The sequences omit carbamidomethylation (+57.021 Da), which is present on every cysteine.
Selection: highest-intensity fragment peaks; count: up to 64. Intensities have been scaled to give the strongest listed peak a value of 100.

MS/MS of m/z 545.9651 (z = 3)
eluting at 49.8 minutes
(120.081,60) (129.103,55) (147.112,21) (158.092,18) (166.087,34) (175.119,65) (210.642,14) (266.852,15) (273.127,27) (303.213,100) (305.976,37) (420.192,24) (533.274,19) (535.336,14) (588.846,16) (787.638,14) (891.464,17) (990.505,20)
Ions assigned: y2 at 303.213, y1 at 175.119, Imm-F at 120.081, b2 at 273.127, b3 at 420.192, y8 at 990.505, b4 at 533.274, y1-NH3 at 158.092, y7 at 891.464
Candidate: [+42.0106]-VMFLLVDKETDKR
Est. probability: 85%
Modified residues: acetylation on the N-terminus
Formula: C73H122N18O22S
Theoretical neutral mass: 1634.8702 Da
Mass error: +2.0 ppm
Bonds covered: 7 of 12
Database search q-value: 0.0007

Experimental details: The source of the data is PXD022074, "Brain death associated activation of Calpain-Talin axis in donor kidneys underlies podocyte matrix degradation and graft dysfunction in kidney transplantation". Species sampled: Homo sapiens. Sample conditions: run type: fraction series; material: kidney cortex biopsy, pooled; fraction: gel slice 11. Peptides were generated by digestion with trypsin. Run on Q Exactive HF.